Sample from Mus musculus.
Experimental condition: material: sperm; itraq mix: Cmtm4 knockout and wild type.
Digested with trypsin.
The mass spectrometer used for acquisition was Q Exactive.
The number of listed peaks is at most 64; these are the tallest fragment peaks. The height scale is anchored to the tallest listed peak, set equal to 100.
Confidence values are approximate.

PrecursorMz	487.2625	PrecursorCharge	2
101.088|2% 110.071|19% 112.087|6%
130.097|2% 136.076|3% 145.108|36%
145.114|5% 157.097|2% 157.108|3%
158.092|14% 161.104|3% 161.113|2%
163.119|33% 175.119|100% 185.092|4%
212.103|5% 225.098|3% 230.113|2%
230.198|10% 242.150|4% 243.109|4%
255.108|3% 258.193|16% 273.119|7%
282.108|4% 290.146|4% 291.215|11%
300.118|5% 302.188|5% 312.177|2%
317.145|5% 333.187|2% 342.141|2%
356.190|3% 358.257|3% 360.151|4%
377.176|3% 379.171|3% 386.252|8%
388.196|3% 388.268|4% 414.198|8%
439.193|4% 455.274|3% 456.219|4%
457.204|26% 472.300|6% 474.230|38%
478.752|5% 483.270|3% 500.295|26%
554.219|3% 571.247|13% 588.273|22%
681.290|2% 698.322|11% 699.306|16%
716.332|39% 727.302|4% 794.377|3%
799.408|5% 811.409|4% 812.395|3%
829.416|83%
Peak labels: 175.12 is y1, 290.15 is y2, 377.18 is y3, 474.23 is y4, 588.27 is y5, 716.33 is y6, 258.19 is b1, 386.25 is b2, 500.30 is b3, 799.41 is b6, 157.11 is y1-H2O, 158.09 is y1-NH3, 273.12 is y2-NH3, 360.15 is y3-NH3, 456.22 is y4-H2O, 457.20 is y4-NH3, 571.25 is y5-NH3, 698.32 is y6-H2O, 699.31 is y6-NH3, 483.27 is b3-NH3, 230.20 is a1, 358.26 is a2, 472.30 is a3, 478.75 is precursor-NH3^2, 157.10 is PS-CO internal, 185.09 is PS internal, 212.10 is NP internal, 243.11 is QN internal, 282.11 is PSD-H2O internal, 300.12 is PSD internal, 112.09 is Imm-R-NH3, 145.11 is intact tag
Proposed sequence: (itraq4)-LQNPSDR [99%]
Mods: an iTRAQ 4-plex tag on the N-terminus
Molecular formula: C37[13C]3H68N13[15N]O14
Monoisotopic mass: 972.5110 Da
Mass error: -0.6 ppm
Explained intensity: 65%
Backbone bonds with an ion: 6 of 6
Protein match: Vesicle-associated membrane protein-associated protein A (Vapa, Q9WV55)
Neutral mass: 972.510 Da